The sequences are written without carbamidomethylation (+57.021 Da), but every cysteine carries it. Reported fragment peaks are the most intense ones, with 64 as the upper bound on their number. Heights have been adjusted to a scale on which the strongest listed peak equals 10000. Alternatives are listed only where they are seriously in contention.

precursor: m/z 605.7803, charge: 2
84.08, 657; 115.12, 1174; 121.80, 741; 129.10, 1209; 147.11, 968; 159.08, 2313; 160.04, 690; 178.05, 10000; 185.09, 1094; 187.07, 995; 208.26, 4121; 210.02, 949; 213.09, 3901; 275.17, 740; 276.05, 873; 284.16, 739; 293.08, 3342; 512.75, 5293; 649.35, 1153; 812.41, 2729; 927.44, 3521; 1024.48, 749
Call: DAPDYSSTVQK
ID confidence: 0.90
Lower-ranked matches: none
Modified residues: none; Chemical formula: C51H79N13O21; Theoretical neutral mass: 1209.5513 Da; Precursor mass error: -4.4 ppm; Cleavages seen: 6 of 10; Source protein: Branched-chain amino acid ABC transporter periplasmic protein (RAM_31480, A0A9R0UBG1); Protein positions: 207-217; Neutral mass: 1209.546 Da; Residues whose order the peaks leave open: D1-A2, S6-V9
Matched peaks: 147.11 -> y1, 275.17 -> y2, 649.35 -> y6, 812.41 -> y7, 927.44 -> y8, 512.75 -> y9++, 187.07 -> b2, 129.10 -> y1-H2O, 159.08 -> a2, 84.08 -> Imm-K-NH3

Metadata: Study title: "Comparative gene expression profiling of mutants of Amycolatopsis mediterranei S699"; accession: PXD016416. Sample organism: Amycolatopsis mediterranei S699. Recorded for this sample: material: cells. Proteolysis: trypsin. Instrument = Q Exactive.